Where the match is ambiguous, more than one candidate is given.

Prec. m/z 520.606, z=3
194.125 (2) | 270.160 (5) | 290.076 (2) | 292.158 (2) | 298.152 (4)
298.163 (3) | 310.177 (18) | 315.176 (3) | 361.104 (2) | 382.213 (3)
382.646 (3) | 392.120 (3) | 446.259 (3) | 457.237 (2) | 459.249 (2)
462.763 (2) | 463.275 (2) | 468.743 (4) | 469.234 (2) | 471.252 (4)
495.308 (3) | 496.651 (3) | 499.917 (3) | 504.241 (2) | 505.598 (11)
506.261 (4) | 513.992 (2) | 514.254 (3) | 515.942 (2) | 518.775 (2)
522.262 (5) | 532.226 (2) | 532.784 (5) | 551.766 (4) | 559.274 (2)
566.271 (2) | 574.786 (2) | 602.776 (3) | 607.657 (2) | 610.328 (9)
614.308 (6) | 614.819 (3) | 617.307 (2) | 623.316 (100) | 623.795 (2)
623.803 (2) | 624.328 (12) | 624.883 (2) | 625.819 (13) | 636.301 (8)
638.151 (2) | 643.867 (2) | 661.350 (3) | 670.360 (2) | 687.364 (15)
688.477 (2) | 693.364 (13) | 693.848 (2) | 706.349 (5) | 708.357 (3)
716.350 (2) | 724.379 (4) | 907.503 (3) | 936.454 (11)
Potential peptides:
  WKPRQIDNPDYK (0.99)
Formula: C71H106N20O20; Theoretical neutral mass: 1558.7892 Da; Intensity explained: 54%; Bond coverage: 6 of 11; Species: Mus musculus; Measured neutral mass: 1558.796 Da
Matched peaks:
194.125 (2) "n/a" | 270.160 (5) "n/a" | 290.076 (2) "n/a" | 292.158 (2) "n/a" | 298.152 (4) "b2-NH3"
298.163 (3) "n/a" | 310.177 (18) "y2" | 315.176 (3) "n/a" | 361.104 (2) "n/a" | 382.213 (3) "n/a"
382.646 (3) "n/a" | 392.120 (3) "n/a" | 446.259 (3) "n/a" | 457.237 (2) "n/a" | 459.249 (2) "n/a"
462.763 (2) "b7 2+" | 463.275 (2) "n/a" | 468.743 (4) "n/a" | 469.234 (2) "n/a" | 471.252 (4) "n/a"
495.308 (3) "int(PRQI)" | 496.651 (3) "n/a" | 499.917 (3) "n/a" | 504.241 (2) "y4-H2O" | 505.598 (11) "n/a"
506.261 (4) "n/a" | 513.992 (2) "n/a" | 514.254 (3) "n/a" | 515.942 (2) "n/a" | 518.775 (2) "n/a"
522.262 (5) "y4" | 532.226 (2) "n/a" | 532.784 (5) "n/a" | 551.766 (4) "n/a" | 559.274 (2) "n/a"
566.271 (2) "y9-NH3 2+" | 574.786 (2) "y9 2+" | 602.776 (3) "n/a" | 607.657 (2) "n/a" | 610.328 (9) "int(PRQID)"
614.308 (6) "y10-H2O 2+" | 614.819 (3) "n/a" | 617.307 (2) "b10-NH3 2+" | 623.316 (100) "y10 2+" | 623.795 (2) "n/a"
623.803 (2) "n/a" | 624.328 (12) "n/a" | 624.883 (2) "n/a" | 625.819 (13) "b10 2+" | 636.301 (8) "y5"
638.151 (2) "n/a" | 643.867 (2) "n/a" | 661.350 (3) "n/a" | 670.360 (2) "n/a" | 687.364 (15) "y11 2+"
688.477 (2) "n/a" | 693.364 (13) "n/a" | 693.848 (2) "n/a" | 706.349 (5) "n/a" | 708.357 (3) "n/a"
716.350 (2) "n/a" | 724.379 (4) "int(PRQIDN)" | 907.503 (3) "n/a" | 936.454 (11) "n/a"

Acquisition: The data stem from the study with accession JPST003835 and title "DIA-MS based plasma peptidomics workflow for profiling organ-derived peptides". Sample from Mus musculus. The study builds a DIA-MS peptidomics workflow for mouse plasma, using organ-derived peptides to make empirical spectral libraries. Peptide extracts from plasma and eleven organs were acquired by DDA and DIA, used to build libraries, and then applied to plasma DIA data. Sample conditions: material: pancreas; extract: endogenous peptide extract. The peptides under study were measured in the absence of a protease digestion step. What were the spectra measured on? timsTOF HT.